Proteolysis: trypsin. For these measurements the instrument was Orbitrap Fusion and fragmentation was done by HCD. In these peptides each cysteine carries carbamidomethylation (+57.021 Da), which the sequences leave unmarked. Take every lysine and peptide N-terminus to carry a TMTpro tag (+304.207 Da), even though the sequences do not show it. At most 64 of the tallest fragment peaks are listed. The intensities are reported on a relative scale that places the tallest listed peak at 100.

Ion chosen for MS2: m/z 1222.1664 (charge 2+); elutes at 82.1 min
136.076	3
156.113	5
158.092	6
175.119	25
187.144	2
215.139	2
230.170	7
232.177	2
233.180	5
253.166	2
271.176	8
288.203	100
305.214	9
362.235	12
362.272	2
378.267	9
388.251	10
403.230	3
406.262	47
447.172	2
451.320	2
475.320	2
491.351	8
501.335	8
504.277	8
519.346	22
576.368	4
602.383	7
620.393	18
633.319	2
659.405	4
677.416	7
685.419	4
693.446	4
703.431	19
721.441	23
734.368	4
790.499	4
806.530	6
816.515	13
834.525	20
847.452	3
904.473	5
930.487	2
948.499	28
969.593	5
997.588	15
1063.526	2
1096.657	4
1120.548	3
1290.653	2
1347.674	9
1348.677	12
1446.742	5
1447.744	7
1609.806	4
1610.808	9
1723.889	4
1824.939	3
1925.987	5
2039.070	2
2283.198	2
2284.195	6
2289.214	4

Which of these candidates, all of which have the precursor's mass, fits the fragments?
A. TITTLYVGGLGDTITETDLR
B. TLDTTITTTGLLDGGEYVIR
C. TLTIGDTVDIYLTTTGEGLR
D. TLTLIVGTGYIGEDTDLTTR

A fits best. In terms of matched b and y ions, the counts are 21 for A, 4 for B, 6 for C and 5 for D.

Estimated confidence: firm, 99%
Annotated peaks:
y1: 175.12
y2: 288.20
y3: 403.23
y4: 504.28
y5: 633.32
y6: 734.37
y7: 847.45
y8: 948.50
y9: 1063.53
y10: 1120.55
y12: 1290.65
y13: 1347.67
y14: 1446.74
y15: 1609.81
b1: 406.26
b2: 519.35
b3: 620.39
b4: 721.44
b5: 834.53
b6: 997.59
b7: 1096.66
y1-NH3: 158.09
y2-NH3: 271.18
y8-H2O: 930.49
b2-H2O: 501.34
b3-H2O: 602.38
b4-H2O: 703.43
b5-H2O: 816.52
a1: 378.27
a2: 491.35
a4: 693.45
a5: 806.53
a6: 969.59
internal IT-CO: 187.14
internal IT: 215.14
internal TETD: 447.17
imm(Y): 136.08
whole tag: 305.21
y13 M+1: 1348.68
y14 M+1: 1447.74